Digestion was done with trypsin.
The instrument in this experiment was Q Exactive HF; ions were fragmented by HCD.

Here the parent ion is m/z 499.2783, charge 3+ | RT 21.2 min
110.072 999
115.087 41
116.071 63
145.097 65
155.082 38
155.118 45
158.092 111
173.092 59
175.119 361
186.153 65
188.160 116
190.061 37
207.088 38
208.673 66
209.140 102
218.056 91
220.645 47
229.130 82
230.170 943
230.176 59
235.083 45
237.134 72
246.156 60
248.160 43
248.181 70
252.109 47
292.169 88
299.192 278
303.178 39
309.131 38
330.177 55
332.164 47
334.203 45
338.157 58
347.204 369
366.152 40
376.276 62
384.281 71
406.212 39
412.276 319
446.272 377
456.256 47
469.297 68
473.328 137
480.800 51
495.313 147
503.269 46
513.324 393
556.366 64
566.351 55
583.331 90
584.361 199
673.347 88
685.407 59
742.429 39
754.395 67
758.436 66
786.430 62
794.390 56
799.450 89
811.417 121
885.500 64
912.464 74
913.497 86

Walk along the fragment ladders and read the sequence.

Given a precursor m/z of 499.2783 and a charge of 3+, the neutral mass equals 1494.813 Da.

The y series goes from the C-terminus, and its starting value is water plus a proton (19.018):
y1 175.119: +156.101 = R
y2 246.156: +71.037 = A
y3 347.204: +101.048 = T
y4 446.272: +99.068 = V
y5 583.331: +137.059 = H
y7 754.395: +171.064 = possibly G + N
y8 811.417: +57.022 = G
y9 912.464: +101.047 = T
Remaining mass between the last y ion and MH+: 583.36 = a gap, not read here

From a start of one proton (1.007), the b ions read from the N-terminal end:
b1 299.192: +298.185 = S(-18.01) with the terminal +229.16
b2 412.276: +113.084 = L/I
b3 513.324: +101.048 = T
b4 584.361: +71.037 = A
b5 685.407: +101.046 = T
b6 742.429: +57.022 = G
b7 799.450: +57.021 = G
b8 913.497: +114.047 = N

The matching sequence is [+229.1629]-S[-18.0106]LTATGGNHVTAR, which has a calculated mass of 1494.811 Da. The masses do not tell L from I, so that choice is not read from the ladders.

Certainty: probable, 90%
Labelled peaks: 110.072 (imm H), 145.097 (int(TA-28)), 155.082 (int(TA-18)), 158.092 (y1-17), 173.092 (int(TA)), 175.119 (y1), 209.140 (int(HV-28)), 229.130 (y2-17), 230.170 (intact tag), 237.134 (int(HV)), 246.156 (y2), 252.109 (int(NH)), 292.169 (y5^2), 299.192 (b1), 309.131 (int(GNH)), 330.177 (y3-17), 347.204 (y3), 366.152 (int(GGNH)), 384.281 (a2), 406.212 (y8^2), 412.276 (b2), 446.272 (y4), 495.313 (b3-18), 513.324 (b3), 556.366 (a4), 566.351 (b4-18), 583.331 (y5), 584.361 (b4), 685.407 (b5), 742.429 (b6), 754.395 (y7), 794.390 (y8-17), 799.450 (b7), 811.417 (y8), 885.500 (a8), 912.464 (y9), 913.497 (b8)